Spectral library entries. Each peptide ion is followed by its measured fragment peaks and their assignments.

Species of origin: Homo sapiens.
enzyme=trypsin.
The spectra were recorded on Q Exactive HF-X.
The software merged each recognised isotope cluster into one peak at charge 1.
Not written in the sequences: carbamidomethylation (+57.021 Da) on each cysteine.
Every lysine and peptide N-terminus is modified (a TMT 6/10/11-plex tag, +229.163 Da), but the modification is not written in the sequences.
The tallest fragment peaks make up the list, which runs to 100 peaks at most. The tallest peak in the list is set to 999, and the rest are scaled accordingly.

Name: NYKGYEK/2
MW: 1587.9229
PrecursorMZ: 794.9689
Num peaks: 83
100.097 11
110.071 17
155.126 71
156.124 67
157.133 23
158.130 47
158.136 79
173.150 86
175.119 58
175.157 45
176.160 65
186.153 53
188.160 58
229.167 16
230.171 999 cleaved tag
247.197 24
248.181 18
301.245 20
313.245 31
316.219 45 a1
329.240 16
330.271 20
331.218 12
344.214 166 b1
376.277 287 y1
458.281 17
479.283 53 a2
487.309 11 y2-H2O
501.317 12
505.320 64 y2
507.278 82 b2
524.305 21
587.430 14
593.330 14
668.384 35 y3
680.362 49
707.412 15
709.409 14
710.422 15
725.406 171 y4
744.401 32
765.435 16
786.461 24 parent-NH3(2+)
836.540 32 a3
837.545 32 a3 isotope
864.537 58 b3
865.540 69
899.499 11
921.558 21 b4
922.562 29
926.542 15
928.556 13
1057.543 34
1057.631 50
1059.550 23
1075.553 26
1082.665 84 y5
1084.612 11
1085.625 52
1089.607 60
1132.731 22
1186.670 36
1203.649 28
1214.667 127
1231.675 75
1246.731 127
1257.658 22
1261.774 14
1262.679 11
1275.681 45
1278.698 14
1280.691 16
1360.769 114
1414.783 152
1417.785 54
1431.805 79
1432.805 836
1434.813 657
1543.934 15
1572.906 107
1640.786 11
1997.924 13
2227.057 26
Assignment confidence: very strong, 99%